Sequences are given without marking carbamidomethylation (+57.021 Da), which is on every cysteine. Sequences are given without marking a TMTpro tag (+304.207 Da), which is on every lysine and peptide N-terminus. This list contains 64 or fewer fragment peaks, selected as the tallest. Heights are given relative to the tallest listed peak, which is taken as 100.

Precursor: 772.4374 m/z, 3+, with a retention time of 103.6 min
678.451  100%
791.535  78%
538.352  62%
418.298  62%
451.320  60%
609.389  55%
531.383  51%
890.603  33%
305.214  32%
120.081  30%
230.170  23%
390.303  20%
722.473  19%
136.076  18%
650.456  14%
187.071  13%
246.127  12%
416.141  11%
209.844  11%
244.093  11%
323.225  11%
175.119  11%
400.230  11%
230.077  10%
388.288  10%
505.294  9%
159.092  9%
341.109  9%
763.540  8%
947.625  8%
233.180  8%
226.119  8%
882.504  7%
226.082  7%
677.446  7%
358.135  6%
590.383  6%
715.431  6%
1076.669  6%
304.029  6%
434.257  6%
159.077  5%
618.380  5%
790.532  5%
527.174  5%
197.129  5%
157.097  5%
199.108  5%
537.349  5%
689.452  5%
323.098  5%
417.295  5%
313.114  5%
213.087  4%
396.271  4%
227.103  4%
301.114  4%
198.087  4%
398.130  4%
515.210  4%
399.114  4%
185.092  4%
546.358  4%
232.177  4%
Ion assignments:
451.320	y1
538.352	y2
609.389	y3
722.473	y4
882.504	y5
418.298	b1
531.383	b2
678.451	b3
791.535	b4
890.603	b5
947.625	b6
1076.669	b7
390.303	a1
650.456	a3
763.540	a4
157.097	internal-VG
159.077	internal-AS
187.071	internal-GE
226.082	internal-EN-H2O
230.077	internal-ND
244.093	internal-EN
301.114	internal-GEN
358.135	internal-NDQ
416.141	internal-GEND
120.081	imm F
305.214	whole tag
Rank 1: ILFIVGENDQCLASK
Chance of being right: 99%
Mods: only the fixed ones
Calculated monoisotopic mass: 2314.2852 Da
Error: +2.2 ppm
Cleavages seen: 12 of 14
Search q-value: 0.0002
Observed mass: 2314.290 Da
Order not fixed by the main ion series: N8-Q10

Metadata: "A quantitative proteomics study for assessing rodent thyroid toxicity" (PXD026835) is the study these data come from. Sample source (organism): Rattus norvegicus. Male Wistar rats were fed the direct thyroid toxicant propylthiouracil or the indirect toxicant phenytoin at two doses for 2 or 4 weeks, or 4 weeks plus 2 weeks recovery, with vehicle-diet controls, to study thyroid toxicity by multi-omics. Liver and thyroid proteomes were measured in TMTpro 16-plex mixes, each combining treatment groups, controls and a pooled reference. The runs here are the two fractions of one liver TMT mix. Sample conditions: strain: Wistar (RjHan:WI), male; material: liver; fraction: 2. The protein sample was treated with trypsin for digestion. The fragmentation method was HCD, and the measurements were made on Q Exactive HF.